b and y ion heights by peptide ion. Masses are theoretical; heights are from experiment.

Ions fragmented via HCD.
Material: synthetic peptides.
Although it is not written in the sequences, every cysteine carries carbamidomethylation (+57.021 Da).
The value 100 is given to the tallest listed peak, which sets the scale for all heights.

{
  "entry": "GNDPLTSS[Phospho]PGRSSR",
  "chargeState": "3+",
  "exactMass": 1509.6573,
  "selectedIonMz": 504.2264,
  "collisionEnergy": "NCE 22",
  "moz": [172.072, 287.099, 330.183, 413.682, 457.198, 505.284, 507.722, 564.264, 612.790, 670.304],
  "intensity": [5, 7, 2, 1, 3, 100, 10, 7, 30, 11],
  "assignment": ["b2", "b3", "y6^2", "y7^2", "y8^2", "y4", "y9^2", "y10^2", "y11^2", "y12^2"]
}

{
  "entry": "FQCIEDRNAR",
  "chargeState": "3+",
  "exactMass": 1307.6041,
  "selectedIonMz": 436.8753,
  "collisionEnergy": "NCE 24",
  "moz": [175.119, 258.654, 276.134, 316.167, 380.688, 437.230, 517.246, 581.275],
  "intensity": [3, 4, 10, 7, 4, 11, 100, 29],
  "assignment": ["y1", "y4^2", "b2", "y5^2", "y6^2", "y7^2", "y8^2", "y9^2"]
}

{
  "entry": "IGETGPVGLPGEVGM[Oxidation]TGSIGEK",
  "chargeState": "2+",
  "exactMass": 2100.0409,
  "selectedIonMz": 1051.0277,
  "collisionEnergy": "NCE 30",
  "moz": [147.113, 171.113, 300.155, 333.177, 401.203, 446.261, 458.225, 533.293, 590.314, 639.306, 654.346, 691.362, 711.367, 822.419, 824.451, 838.398, 895.419, 994.487, 1180.551, 1277.604, 1390.688, 1447.710],
  "intensity": [6, 3, 3, 14, 2, 5, 8, 3, 10, 10, 8, 8, 14, 8, 21, 2, 12, 10, 6, 100, 3, 18],
  "assignment": ["y1", "b2", "b3", "y3", "b4", "y4", "b5", "y5", "y6", "y13^2", "b7", "y7", "b8", "y17^2", "b9", "y8", "y9", "y10", "y12", "y13", "y14", "y15"]
}

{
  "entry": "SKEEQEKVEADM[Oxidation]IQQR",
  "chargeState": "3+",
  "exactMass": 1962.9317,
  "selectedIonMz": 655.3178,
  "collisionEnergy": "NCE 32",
  "moz": [173.092, 175.119, 216.134, 303.178, 345.177, 346.181, 403.695, 430.211, 431.236, 439.213, 474.219, 479.746, 503.735, 553.269, 579.786, 602.278, 617.316, 637.299, 681.838, 691.356, 710.817, 731.321, 745.867, 767.359, 806.383, 810.388, 831.388, 859.416, 874.910, 877.420, 958.484, 1006.462, 1087.527, 1105.531, 1158.564, 1233.626, 1362.668],
  "intensity": [2, 23, 80, 23, 35, 10, 5, 3, 63, 5, 13, 17, 2, 2, 10, 10, 17, 22, 12, 37, 8, 20, 10, 5, 37, 33, 3, 20, 100, 48, 8, 55, 8, 27, 3, 8, 2],
  "assignment": ["b3^2", "y1", "b2", "y2", "b3", "y5^2", "y6^2", "b7^2", "y3", "y7^2", "b4", "b8^2", "y8^2", "y9^2", "b10^2", "b5", "y10^2", "b11^2", "y11^2", "y5", "b12^2", "b6", "y12^2", "b13^2", "y6", "y13^2", "b14^2", "b7", "y14^2", "y7", "b8", "y8", "b9", "y9", "b10", "y10", "y11"]
}

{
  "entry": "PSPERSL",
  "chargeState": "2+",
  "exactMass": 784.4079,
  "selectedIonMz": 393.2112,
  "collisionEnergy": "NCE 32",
  "moz": [132.102, 185.092, 219.134, 301.169, 375.235, 504.278, 601.330, 688.362],
  "intensity": [2, 17, 2, 21, 10, 11, 100, 61],
  "assignment": ["y1", "b2", "y2", "y5^2", "y3", "y4", "y5", "y6"]
}